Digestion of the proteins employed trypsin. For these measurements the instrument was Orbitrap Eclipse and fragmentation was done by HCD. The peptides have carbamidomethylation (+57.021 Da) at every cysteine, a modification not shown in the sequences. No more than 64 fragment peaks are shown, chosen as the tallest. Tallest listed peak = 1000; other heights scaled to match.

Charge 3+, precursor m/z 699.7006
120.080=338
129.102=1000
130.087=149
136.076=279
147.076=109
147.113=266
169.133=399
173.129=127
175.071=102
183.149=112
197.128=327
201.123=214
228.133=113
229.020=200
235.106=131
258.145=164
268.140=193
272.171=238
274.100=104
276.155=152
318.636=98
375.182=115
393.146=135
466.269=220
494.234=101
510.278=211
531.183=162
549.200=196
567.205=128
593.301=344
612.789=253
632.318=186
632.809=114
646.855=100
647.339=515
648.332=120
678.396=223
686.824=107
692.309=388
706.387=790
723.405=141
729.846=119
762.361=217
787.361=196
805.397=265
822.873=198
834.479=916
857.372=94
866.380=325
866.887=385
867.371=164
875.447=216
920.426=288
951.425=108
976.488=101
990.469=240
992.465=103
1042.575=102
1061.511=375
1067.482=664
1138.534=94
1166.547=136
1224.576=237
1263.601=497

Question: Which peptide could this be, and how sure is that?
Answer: [Gln->pyro-Glu]-QRPEVIKPVFDLGETEEK (confidence 99%)

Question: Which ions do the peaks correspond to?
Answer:
120.080,immonium F
129.102,y1-H2O
130.087,y1-NH3
147.113,y1
169.133,internal PV-CO
197.128,internal PV
258.145,y2-H2O
268.140,b2
276.155,y2
466.269,b8^2
494.234,b4
593.301,b5
632.318,y11^2
646.855,b11^2
678.396,a6
692.309,y6
706.387,b6
723.405,b13-NH3^2
805.397,y7
834.479,b7
920.426,y8
1067.482,y9
1166.547,y10
1263.601,y11
Apparently also in the isolation window: SSM[Oxidation]ASSPISSISADSFYADIDHHTPR (4+), giving b2 175.071, y2 272.171, b4 393.146, y4 510.278, b6 567.205, y5 647.339, y6 762.361, y7 875.447, y8 990.469, y9 1061.511, y10 1224.576